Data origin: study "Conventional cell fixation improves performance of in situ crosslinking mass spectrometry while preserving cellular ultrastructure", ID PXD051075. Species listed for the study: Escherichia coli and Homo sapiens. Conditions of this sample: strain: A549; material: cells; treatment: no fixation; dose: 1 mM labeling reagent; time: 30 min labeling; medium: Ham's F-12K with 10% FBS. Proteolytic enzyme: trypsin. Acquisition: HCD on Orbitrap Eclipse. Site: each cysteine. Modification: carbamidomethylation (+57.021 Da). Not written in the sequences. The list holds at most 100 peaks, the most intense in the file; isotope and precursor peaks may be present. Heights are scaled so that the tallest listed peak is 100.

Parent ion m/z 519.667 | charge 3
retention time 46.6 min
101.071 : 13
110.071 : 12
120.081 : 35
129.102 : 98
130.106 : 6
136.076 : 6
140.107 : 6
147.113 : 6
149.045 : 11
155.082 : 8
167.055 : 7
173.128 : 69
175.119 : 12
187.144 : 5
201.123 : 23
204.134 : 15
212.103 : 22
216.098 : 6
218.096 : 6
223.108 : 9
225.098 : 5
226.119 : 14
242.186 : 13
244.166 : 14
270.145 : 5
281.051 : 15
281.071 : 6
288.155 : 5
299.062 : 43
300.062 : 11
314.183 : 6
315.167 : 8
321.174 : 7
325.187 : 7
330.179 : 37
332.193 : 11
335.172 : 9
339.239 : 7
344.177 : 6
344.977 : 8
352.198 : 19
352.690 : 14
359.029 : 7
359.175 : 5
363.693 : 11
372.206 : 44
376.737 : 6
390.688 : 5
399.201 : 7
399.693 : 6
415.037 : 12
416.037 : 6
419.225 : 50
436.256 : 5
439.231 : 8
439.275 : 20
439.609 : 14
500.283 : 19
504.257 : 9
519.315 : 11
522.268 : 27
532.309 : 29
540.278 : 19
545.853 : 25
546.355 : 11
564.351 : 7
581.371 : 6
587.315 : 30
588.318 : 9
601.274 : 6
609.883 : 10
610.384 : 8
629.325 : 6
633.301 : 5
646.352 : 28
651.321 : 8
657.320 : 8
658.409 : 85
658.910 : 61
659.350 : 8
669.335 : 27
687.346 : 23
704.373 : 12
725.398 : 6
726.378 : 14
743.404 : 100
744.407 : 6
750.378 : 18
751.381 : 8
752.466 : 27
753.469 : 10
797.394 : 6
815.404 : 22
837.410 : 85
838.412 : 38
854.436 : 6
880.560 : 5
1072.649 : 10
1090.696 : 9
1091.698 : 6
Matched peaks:
* 147.113 = y1
* 244.166 = y2
* 752.466 = y6
* 376.737 = y6 2+
* 880.560 = y7
* 1090.696 = y9
* 545.853 = y9 2+
* 581.371 = y10 2+
* 609.883 = y11 2+
* 658.409 = y12 2+
* 439.275 = y12 3+
* 242.186 = b2
* 339.239 = b3
* 564.351 = b6
* 129.102 = y1-H2O
* 130.106 = y1-H2O 13C
* 439.609 = y12 3+ 13C
* 546.355 = y9 2+ 13C
* 610.384 = y11 2+ 13C
* 658.910 = y12 2+ 13C
* 753.469 = y6 13C
* 1091.698 = y9 13C
First choice: LKPGAPLKPK[Propionyl]LNPK (very weak, 30%)